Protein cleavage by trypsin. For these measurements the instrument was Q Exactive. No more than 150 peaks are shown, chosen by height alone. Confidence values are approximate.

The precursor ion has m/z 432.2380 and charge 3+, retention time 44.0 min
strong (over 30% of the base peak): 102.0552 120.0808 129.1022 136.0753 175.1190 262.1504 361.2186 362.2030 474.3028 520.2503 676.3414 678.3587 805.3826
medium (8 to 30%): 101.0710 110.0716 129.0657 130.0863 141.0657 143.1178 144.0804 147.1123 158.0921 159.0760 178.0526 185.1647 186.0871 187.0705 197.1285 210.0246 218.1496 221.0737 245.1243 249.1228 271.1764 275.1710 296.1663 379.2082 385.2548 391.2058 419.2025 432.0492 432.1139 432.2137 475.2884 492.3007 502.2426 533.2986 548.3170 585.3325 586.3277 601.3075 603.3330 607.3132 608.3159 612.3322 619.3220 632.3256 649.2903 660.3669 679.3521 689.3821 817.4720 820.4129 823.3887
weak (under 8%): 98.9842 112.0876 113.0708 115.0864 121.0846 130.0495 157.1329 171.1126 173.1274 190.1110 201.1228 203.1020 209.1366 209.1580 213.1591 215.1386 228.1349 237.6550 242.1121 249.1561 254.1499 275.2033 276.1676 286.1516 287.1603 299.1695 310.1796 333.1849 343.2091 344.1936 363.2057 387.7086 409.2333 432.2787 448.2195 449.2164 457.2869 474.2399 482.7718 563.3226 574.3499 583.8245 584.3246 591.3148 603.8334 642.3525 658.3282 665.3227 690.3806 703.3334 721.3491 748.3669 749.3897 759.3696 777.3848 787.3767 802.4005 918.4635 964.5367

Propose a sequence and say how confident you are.
AGTTFKDVISGAK (near certain, 99%)

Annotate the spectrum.
147.11	y(1)+ +K
218.15	y(2)+ +A
275.17	y(3)+ +G
362.20	y(4)+ +S
475.29	y(5)+ +I
574.35	y(6)+ +V
689.38	y(7)+ +D
817.47	y(8)+ +K
964.54	y(9)+ +F
482.77	y(9)++
533.30	y(10)++ +T
583.82	y(11)++ +T
612.33	y(12)++ +G
129.07	b(2)+ +AG
721.35	b(7)+
820.41	b(8)+ +V
129.10	y(1)-H2O+
130.09	y(1)-NH3+
201.12	y(2)-NH3+
344.19	y(4)-H2O+
603.33	y(12)-H2O++
703.33	b(7)-H2O+
802.40	b(8)-H2O+
101.07	a(2)+
120.08	imm F
121.08	imm F 13C
363.21	y(4)+ 13C
584.32	y(11)++ 13C
603.83	y(12)-H2O++ 13C
690.38	y(7)+ 13C
Further peaks fit a co-eluting peptide: EGIHTVGELVSR (3+), giving y(1)+ 175.12, b(2)+ 187.07, y(2)+ 262.15, y(3)+ 361.22, y(4)+ 474.30, y(6)+ 660.37, b(8)+ 823.39